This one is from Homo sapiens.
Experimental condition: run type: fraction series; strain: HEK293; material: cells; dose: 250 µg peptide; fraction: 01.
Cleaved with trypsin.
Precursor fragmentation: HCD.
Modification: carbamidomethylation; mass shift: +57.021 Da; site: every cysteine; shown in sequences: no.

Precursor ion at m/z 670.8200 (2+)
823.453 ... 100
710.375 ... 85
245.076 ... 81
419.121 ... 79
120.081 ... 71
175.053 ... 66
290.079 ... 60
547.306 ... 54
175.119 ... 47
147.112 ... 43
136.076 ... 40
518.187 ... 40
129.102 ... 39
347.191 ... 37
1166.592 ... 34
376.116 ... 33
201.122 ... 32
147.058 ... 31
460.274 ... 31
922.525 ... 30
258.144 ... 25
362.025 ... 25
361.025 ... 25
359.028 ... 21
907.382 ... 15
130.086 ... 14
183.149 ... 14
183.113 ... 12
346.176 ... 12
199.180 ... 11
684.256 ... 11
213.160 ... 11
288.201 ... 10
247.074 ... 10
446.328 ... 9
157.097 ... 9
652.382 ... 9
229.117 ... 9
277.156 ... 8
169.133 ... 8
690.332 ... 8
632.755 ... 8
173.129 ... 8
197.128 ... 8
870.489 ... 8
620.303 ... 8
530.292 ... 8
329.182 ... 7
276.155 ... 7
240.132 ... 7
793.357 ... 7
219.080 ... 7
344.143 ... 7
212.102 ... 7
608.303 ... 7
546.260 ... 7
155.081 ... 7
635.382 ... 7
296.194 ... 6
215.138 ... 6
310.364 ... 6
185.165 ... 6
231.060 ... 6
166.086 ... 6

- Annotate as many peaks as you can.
  823.453	y7
710.375	y6
245.076	internal DE
419.121	b3
175.053	b1
290.079	b2
547.306	y5
147.112	y1
136.076	imm Y
518.187	b4
129.102	y1-H2O
347.191	y3
1166.592	y10
201.122	internal SI
147.058	a1
460.274	y4
922.525	y8
258.144	y2-H2O
130.086	y1-NH3
183.113	internal SI-H2O
213.160	internal VL
229.117	internal EV
277.156	internal LY
173.129	internal SI-CO
329.182	y3-H2O
276.155	y2
344.143	internal DEV
185.165	internal VL-CO

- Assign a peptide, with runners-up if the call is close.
  (+43.01)-MDEVLYSIAEK (99%)

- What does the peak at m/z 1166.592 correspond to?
  The peak at m/z 1166.592 is the ion y10, which here means the last 10 residues (DEVLYSIAEK), charge 1+.